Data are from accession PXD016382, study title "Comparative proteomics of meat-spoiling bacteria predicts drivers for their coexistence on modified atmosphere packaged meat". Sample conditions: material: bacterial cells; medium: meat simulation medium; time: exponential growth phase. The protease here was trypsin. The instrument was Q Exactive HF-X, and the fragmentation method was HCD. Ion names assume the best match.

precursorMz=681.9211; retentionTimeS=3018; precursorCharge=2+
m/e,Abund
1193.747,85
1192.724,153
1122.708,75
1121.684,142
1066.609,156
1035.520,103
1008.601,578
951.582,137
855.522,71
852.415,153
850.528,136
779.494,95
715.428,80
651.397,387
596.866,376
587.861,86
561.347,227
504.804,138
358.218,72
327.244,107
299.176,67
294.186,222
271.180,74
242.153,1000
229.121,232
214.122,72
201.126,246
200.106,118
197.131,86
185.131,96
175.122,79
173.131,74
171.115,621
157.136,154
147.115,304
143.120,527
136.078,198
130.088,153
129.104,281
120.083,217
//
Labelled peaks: 147.115 is y1; 294.186 is y2; 651.397 is y5; 779.494 is y6; 850.528 is y7; 951.582 is y8; 1008.601 is y9; 504.804 is y9²⁺; 1121.684 is y10; 561.347 is y10²⁺; 1192.724 is y11; 596.866 is y11²⁺; 171.115 is b2; 242.153 is b3; 129.104 is y1-H2O; 130.088 is y1-NH3; 587.861 is y11-H2O²⁺; 143.120 is a2; 157.136 is internal AL-CO; 185.131 is internal AL; 358.218 is internal PFL; 120.083 is immonium F
Best hit: AVALGTAKPFLFK (almost certain)
PTMs: none
Elemental formula: C67H107N15O15
Theoretical neutral mass: 1361.8071 Da
Share of listed intensity explained: 75%
Bond coverage: 9 of 12
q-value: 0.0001
Species: Brochothrix thermosphacta
Measured neutral mass: 1361.828 Da
Order not fixed by the main ion series: A1-V2, P9-L11